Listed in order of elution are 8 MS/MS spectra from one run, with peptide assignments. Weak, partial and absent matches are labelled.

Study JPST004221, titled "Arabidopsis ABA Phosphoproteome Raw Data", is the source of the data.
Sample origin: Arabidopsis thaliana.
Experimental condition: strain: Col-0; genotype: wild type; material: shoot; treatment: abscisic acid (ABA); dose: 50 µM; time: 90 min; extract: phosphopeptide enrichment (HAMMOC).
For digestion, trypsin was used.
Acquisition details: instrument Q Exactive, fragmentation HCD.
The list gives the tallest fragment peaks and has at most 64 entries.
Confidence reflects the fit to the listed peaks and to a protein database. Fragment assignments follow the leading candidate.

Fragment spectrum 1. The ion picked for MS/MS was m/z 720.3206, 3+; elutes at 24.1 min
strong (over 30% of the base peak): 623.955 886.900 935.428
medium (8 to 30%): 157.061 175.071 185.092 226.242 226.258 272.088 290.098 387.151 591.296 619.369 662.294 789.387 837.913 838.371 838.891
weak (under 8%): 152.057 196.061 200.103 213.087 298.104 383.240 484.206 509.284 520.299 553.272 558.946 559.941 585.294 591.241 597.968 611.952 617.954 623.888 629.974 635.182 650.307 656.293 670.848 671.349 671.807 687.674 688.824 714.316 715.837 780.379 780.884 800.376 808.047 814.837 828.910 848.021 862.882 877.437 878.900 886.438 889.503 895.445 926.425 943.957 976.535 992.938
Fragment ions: 383.24 = y3 +HVK | 520.30 = y4 +H | 619.37 = y5 +V | 889.50 = y8 +GNV | 976.54 = y9 +S | 838.37 = y16^2+ | 886.90 = y17^2+ +P | 935.43 = y18^2+ +P | 623.96 = y18^3+ | 992.94 = y19^2+ +D | 662.29 = y19^3+ | 175.07 = b2 +SS | 290.10 = b3 +D | 387.15 = b4 +P | 484.21 = b5 +P | 789.39 = y16-98^2+ | 837.91 = y17-98^2+ | 886.44 = y18-98^2+ | 926.43 = y18-18^2+ | 943.96 = y19-98^2+ | 157.06 = b2-18 | 272.09 = b3-18 | 714.32 = precursor-18^3+ | 185.09 = PS internal | 213.09 = DP internal
Best candidate: SSDPPPSSSSSS(+79.97)SGNVVHHVK
Chance of being right: 15%
Next best: SSDPPPSSSSS(+79.97)SSGNVVHHVK (prob. 15%); SSDPPPSSSS(+79.97)SSSGNVVHHVK (prob. 15%); SSDPPPS(+79.97)SSSSSSGNVVHHVK (prob. 15%)

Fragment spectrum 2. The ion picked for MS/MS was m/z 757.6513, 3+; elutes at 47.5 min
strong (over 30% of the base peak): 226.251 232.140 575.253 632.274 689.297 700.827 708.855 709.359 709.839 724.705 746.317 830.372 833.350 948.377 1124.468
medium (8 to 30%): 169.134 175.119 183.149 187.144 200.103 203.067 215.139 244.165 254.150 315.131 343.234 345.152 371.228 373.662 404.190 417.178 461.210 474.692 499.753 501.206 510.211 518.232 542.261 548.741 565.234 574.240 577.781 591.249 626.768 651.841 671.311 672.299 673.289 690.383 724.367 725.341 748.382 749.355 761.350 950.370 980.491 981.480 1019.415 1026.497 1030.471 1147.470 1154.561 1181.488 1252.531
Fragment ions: 175.12 = y1 +R | 232.14 = y2 +G | 404.19 = y4 +GN(+0.98) | 461.21 = y5 +G | 518.23 = y6 +G | 575.25 = y7 +G | 632.27 = y8 +G | 689.30 = y9 +G | 345.15 = y9^2+ | 746.32 = y10 +G | 373.66 = y10^2+ | 833.35 = y11 +S | 417.18 = y11^2+ | 948.38 = y12 +D | 474.69 = y12^2+ | 1019.42 = y13 +A | 510.21 = y13^2+ | 1147.47 = y15 +GA | 574.24 = y15^2+ | 672.30 = y17^2+ +PV | 215.14 = b2 +IT | 371.23 = b4 +GV | 761.35 = b8 | 1124.47 = b11 +S(+79.97)PV | 1181.49 = b12 +G | 1252.53 = b13 +A | 501.21 = y6-17 | 565.23 = y15-18^2+ | 254.15 = b3-18 | 830.37 = b9-98 | 1026.50 = b11-98 | 1154.56 = b13-98 | 187.14 = a2 | 244.17 = a3 | 343.23 = a4 | 200.10 = GAA internal | 203.07 = DS internal | 315.13 = GAAD internal
Best candidate: ITGVGDM(+15.99)AS(+79.97)PVGAADSGGGGGGGN(+0.98)GR
Chance of being right: 85%
Error: +2.2 ppm; Backbone bonds with an ion: 18 of 25; Residues whose order the peaks leave open: I1-T2, G3-V4, G5-A8, P10-V11, G23-N24

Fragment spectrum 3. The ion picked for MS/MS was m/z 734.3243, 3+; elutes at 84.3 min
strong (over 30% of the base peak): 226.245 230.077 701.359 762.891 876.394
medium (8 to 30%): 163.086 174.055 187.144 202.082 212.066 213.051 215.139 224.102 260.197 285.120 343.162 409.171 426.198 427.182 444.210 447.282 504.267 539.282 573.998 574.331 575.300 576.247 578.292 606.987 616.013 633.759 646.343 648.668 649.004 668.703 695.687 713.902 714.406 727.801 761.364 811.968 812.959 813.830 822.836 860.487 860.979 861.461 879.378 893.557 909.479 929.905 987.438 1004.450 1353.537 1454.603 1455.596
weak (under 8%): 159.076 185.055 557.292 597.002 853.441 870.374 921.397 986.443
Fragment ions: 260.20 = y2 +IK | 504.27 = y4 +DE | 575.30 = y5 +A | 646.34 = y6 +A | 761.36 = y7 +D | 876.39 = y8 +D | 1004.45 = y9 +Q | 576.25 = y10^2+ +M(+15.99) | 633.76 = y11^2+ +D | 1353.54 = y12 +S | 1454.60 = y13 +T | 727.80 = y13^2+ | 822.84 = y14^2+ +W(+3.99) | 879.38 = y15^2+ +L | 929.91 = y16^2+ +T | 986.44 = y17^2+ +L | 230.08 = b2 +DN | 343.16 = b3 +L | 444.21 = b4 +T | 557.29 = b5 +L | 987.44 = y9-17 | 813.83 = y14-18^2+ | 870.37 = y15-18^2+ | 921.40 = y16-17^2+ | 212.07 = b2-18 | 213.05 = b2-17 | 426.20 = b4-18 | 427.18 = b4-17 | 539.28 = b5-18 | 202.08 = a2 | 187.14 = LT-28 internal | 215.14 = LT internal | 1455.60 = y13 iso1
Best candidate: DNLTLW(+3.99)TSDM(+15.99)QDDAADEIK
Chance of being right: 90%
Error: +1.5 ppm; Backbone bonds with an ion: 15 of 18; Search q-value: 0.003; Residues whose order the peaks leave open: D1-N2, D16-E17, I18-K19

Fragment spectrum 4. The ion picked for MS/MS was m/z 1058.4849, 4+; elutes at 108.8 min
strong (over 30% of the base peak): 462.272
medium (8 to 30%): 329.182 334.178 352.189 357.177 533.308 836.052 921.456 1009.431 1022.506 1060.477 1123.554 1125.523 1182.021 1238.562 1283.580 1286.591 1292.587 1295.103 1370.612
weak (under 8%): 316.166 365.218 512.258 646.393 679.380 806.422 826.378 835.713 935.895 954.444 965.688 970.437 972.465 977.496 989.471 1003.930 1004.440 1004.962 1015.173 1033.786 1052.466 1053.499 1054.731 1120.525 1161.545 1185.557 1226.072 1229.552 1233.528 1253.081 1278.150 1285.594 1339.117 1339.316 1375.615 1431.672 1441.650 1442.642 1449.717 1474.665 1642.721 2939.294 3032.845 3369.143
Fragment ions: 365.22 = y3 +FAK | 462.27 = y4 +P | 533.31 = y5 +A | 646.39 = y6 +L | 806.42 = y7 +C(+57.02) | 921.46 = y8 +N(+0.98) | 1022.51 = y9 +T | 1123.55 = y10 +T | 1283.58 = y11 +C(+57.02) | 1370.61 = y12 +S | 1441.65 = y13 +A | 1642.72 = y15 +SN | 357.18 = b4 | 1120.53 = b11 | 1182.02 = b22^2+ | 1238.56 = b23^2+ +I | 1295.10 = b24^2+ +I | 1474.67 = b28^2+ | 1125.52 = y21-18^2+ | 1229.55 = b23-18^2+ | 1286.59 = b24-17^2+ | 329.18 = a4 | 316.17 = APF internal | 1442.64 = y13 iso1
Best candidate: GADIPTYVM(+15.99)GVNEQDYGHDVANIISNASC(+57.02)TTN(+0.98)C(+57.02)LAPFAK
Chance of being right: 90%
Error: +2.9 ppm; Backbone bonds with an ion: 16 of 38; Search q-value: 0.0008; Residues whose order the peaks leave open: G1-I4, P5-V11, N12-N22, S25-N26, F37-K39

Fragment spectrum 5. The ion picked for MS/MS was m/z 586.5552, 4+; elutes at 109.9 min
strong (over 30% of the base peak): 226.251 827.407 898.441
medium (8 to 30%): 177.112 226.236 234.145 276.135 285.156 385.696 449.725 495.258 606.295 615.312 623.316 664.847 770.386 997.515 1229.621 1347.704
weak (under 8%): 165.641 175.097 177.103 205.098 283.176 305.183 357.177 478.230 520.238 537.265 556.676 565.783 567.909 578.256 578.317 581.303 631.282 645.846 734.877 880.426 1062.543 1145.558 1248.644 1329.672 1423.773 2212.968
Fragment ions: 234.15 = y2 +SK | 305.18 = y3 +A | 495.26 = y4 +W(+3.99) | 623.32 = y5 +Q | 770.39 = y6 +F | 385.70 = y6^2+ | 827.41 = y7 +G | 898.44 = y8 +A | 449.73 = y8^2+ | 997.52 = y9 +V | 285.16 = b3 +GVQ | 478.23 = y4-17 | 606.30 = y5-17 | 880.43 = y8-18 | 1229.62 = b11-18 | 615.31 = b11-18^2+ | 1329.67 = b12-17 | 664.85 = b12-18^2+ | 177.10 = GF-28 internal | 205.10 = GF internal | 276.14 = FQ internal | 357.18 = LNE internal | 520.24 = YLNE internal
Best candidate: GVQYLNEIKDSVVAGFQW(+3.99)ASK
Chance of being right: 40%

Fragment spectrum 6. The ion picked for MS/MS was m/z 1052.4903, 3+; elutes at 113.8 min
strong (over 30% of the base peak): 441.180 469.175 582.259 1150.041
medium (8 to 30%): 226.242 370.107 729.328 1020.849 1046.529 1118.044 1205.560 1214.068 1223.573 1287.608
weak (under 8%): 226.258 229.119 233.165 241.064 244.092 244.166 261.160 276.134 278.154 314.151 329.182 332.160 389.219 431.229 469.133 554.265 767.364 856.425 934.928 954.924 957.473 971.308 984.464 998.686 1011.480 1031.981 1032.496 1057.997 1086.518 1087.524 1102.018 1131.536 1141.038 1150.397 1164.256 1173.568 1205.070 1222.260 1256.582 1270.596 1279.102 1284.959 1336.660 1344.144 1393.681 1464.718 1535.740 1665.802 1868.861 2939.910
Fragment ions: 278.15 = y2 +MK | 856.43 = y7 | 957.47 = y8 +T | 1086.52 = y9 +E | 1223.57 = y10 +H | 1336.66 = y11 +I | 1393.68 = y12 +G | 1464.72 = y13 +A | 1535.74 = y14 +A | 1868.86 = y17 +GM(+15.99)E | 934.93 = y17^2+ | 984.46 = y18^2+ +V | 1058.00 = y19^2+ +F | 1150.04 = y21^2+ +PS | 1214.07 = y22^2+ +Q | 1344.14 = y24^2+ +LF | 241.06 = b2 +C(+39.99)P | 370.11 = b3 +E | 469.18 = b4 +V | 582.26 = b5 +L | 729.33 = b6 +F | 1287.61 = b11 | 1205.56 = y10-18 | 1118.04 = y21-64^2+ | 1141.04 = y21-18^2+ | 1205.07 = y22-18^2+ | 1279.10 = y23-17^2+ | 441.18 = a4 | 554.27 = a5 | 229.12 = EV internal | 233.17 = LF-28 internal | 261.16 = LF internal | 276.13 = FQ internal | 314.15 = PSF-18 internal | 332.16 = PSF internal | 389.22 = LFQ internal | 431.23 = PSFV internal | 1087.52 = y9 iso1
Best candidate: C(+39.99)PEVLFQPSFVGM(+15.99)EAAGIHETTYNSIMK
Chance of being right: 75%

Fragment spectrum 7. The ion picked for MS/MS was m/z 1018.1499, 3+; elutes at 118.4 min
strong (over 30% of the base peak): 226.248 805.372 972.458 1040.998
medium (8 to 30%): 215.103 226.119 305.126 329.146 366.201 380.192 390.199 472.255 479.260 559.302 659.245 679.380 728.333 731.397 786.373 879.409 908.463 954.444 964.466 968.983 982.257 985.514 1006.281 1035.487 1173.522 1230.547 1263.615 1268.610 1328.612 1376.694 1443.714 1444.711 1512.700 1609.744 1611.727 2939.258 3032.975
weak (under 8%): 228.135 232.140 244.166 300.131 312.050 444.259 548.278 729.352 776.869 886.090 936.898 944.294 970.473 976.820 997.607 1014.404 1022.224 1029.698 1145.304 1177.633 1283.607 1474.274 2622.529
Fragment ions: 390.20 = y4 | 1173.52 = y10 | 1230.55 = y11 +G | 728.33 = y13^2+ +PQ | 1512.70 = y14 +G | 1609.74 = y15 +P | 805.37 = y15^2+ | 1041.00 = y20^2+ | 215.10 = b2 +DV | 329.15 = b3 +N | 729.35 = b6 +W(+3.99)PL | 786.37 = b7 +G | 972.46 = b8 +W | 1443.71 = b13 | 954.44 = b8-18 | 228.14 = IGG internal | 380.19 = PGPQ internal | 472.26 = PIGGF internal | 1444.71 = b13 iso1
Best candidate: DVNW(+3.99)PLGWPIGGFPGPQGPYYC(+57.02)SIGADK
Chance of being right: 35%

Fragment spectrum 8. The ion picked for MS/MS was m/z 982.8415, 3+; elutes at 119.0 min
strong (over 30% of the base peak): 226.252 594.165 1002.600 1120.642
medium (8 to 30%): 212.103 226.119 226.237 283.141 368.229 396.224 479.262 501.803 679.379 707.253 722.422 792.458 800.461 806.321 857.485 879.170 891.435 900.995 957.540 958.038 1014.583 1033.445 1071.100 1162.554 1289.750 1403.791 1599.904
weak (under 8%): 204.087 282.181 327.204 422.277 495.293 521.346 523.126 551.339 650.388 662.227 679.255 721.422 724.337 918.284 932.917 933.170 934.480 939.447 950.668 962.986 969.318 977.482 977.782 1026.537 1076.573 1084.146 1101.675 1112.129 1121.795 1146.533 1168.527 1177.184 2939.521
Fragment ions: 422.28 = y3 +FKK | 521.35 = y4 +V | 650.39 = y5 +E | 721.42 = y6 +A | 792.46 = y7 +A | 1002.60 = y9 +PI | 501.80 = y9^2+ | 1101.68 = y10 +V | 551.34 = y10^2+ | 1289.75 = y12 +ST | 1403.79 = y13 +N | 1599.90 = y15 +PV | 800.46 = y15^2+ | 857.49 = y16^2+ +N | 901.00 = y17^2+ +S | 957.54 = y18^2+ +I | 1071.10 = y20^2+ +NL | 1120.64 = y21^2+ +V | 1177.18 = y22^2+ +I | 879.17 = y25^3+ +PNA | 523.13 = b4 | 594.17 = b5 +A | 707.25 = b6 +I | 806.32 = b7 +V | 1033.45 = b9 +NL | 1146.53 = b10 +I | 1112.13 = y21-17^2+ | 679.26 = a6 | 212.10 = PN internal | 282.18 = PIA internal | 283.14 = PNA internal | 327.20 = IVN internal | 396.22 = PNAI internal | 495.29 = PNAIV internal | 958.04 = y18^2+ iso1
Best candidate: C(+47.98)C(+57.02)PNAIVNLISNPVNSTVPIAAEVFKK
Chance of being right: 85%
Error: +1.2 ppm; Backbone bonds with an ion: 18 of 26; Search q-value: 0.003; Residues whose order the peaks leave open: C1-C2, P3-N4, N8-L9, P13-V14, S16-T17, P19-I20, F25-K27